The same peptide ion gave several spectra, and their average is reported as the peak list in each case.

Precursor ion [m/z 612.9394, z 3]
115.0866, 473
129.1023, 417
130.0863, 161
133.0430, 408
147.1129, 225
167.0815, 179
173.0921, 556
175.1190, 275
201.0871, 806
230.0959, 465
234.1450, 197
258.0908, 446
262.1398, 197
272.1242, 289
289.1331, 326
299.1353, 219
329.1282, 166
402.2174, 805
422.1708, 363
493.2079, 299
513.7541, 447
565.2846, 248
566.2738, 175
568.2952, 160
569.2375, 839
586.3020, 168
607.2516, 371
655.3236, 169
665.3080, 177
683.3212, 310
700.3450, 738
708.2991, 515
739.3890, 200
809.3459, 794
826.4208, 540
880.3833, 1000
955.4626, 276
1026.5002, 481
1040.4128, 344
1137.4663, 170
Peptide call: C[Carbamidomethyl]KLPSNPC[Carbamidomethyl]ATTNAC[Carbamidomethyl]DK (prob. 99%)
Formula: C72H121N23O27S3 | Monoisotopic mass: 1835.7964 Da | Share of listed intensity explained: 68% | Bond coverage: 13 of 15 | Organism: Homo sapiens
Peak labels: 129.1023 = y1-H2O | 130.0863 = y1-NH3 | 133.0430 = a1 | 147.1129 = y1 | 173.0921 = internal AT | 230.0959 = internal PC[Carbamidomethyl]-CO | 258.0908 = internal PC[Carbamidomethyl] | 262.1398 = y2 | 289.1331 = b2 | 299.1353 = internal PSN | 329.1282 = internal PC[Carbamidomethyl]A | 402.2174 = b3 | 422.1708 = y3 | 493.2079 = y4 | 568.2952 = b5-H2O | 569.2375 = y10²⁺ | 586.3020 = b5 | 607.2516 = y5 | 683.3212 = b6-NH3 | 700.3450 = b6 | 708.2991 = y6 | 809.3459 = y7 | 880.3833 = y8 | 1040.4128 = y9 | 1137.4663 = y10

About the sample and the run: This one is from Homo sapiens. Fragmentation by HCD.